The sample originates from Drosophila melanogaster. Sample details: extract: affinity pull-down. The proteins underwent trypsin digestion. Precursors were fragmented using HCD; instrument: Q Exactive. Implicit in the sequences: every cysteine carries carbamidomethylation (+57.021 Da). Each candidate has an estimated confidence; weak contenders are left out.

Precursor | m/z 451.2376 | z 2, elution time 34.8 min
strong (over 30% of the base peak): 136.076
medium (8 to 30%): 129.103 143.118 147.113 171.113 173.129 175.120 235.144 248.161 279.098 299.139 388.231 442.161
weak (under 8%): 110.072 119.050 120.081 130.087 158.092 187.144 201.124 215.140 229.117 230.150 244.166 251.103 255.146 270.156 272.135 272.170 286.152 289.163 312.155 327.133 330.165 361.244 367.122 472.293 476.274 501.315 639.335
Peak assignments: 147.113 y_1 +K, 248.161 y_2 +T, 361.244 y_3 +L, 476.274 y_4 +D, 639.335 y_5 +Y, 129.103 y_1-H2O, 130.087 y_1-NH3, 230.150 y_2-H2O, 235.144 a_2, 187.144 int LT-CO, 201.124 int DL-CO, 215.140 int LT, 229.117 int DL, 251.103 int YD-CO, 279.098 int YD, 299.139 int YY-CO, 312.155 int DLT-H2O, 327.133 int YY, 330.165 int DLT, 442.161 int YYD, 136.076 Y immonium
Top hit: VYYDLTK (0.99)
Modifications: none | Formula: C43H64N8O13 | Error: +1.5 ppm | Intensity explained: 70% | Bonds covered: 5 of 6 | Protein match: 2-oxoglutarate dehydrogenase, mitochondrial (Ogdh1, A8JNU6) | Location: 900-906 | Species: Drosophila melanogaster